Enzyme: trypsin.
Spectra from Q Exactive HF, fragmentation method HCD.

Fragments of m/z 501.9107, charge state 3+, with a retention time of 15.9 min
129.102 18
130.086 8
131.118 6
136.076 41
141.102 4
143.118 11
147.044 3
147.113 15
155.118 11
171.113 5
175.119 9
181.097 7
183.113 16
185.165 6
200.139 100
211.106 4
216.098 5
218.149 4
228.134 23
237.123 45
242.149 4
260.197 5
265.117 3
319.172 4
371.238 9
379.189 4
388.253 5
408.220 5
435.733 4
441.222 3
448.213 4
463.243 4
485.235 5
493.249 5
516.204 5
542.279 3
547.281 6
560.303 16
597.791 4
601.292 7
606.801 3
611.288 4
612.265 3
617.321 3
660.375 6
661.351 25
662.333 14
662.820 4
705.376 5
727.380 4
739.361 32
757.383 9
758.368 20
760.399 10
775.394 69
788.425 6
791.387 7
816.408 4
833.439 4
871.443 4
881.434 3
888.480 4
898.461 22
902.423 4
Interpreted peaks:
  136.076 imm Y
  175.119 y1
  216.098 y4-NH3 2+
  319.172 y3
  448.213 y4
  463.243 y8 2+
  542.279 y10 2+
  547.281 y5
  597.791 y11-H2O 2+
  606.801 y11 2+
  660.375 y6
  788.425 y7
First choice: YQEGTHQLVESGR [90%]
Formula: C63H98N20O23
Mass error: -0.7 ppm
Cleavages seen: 9 of 12
Precursor neutral mass: 1502.710 Da
Residues whose order the peaks leave open: Y1-Q2, G4-T5, S11-G12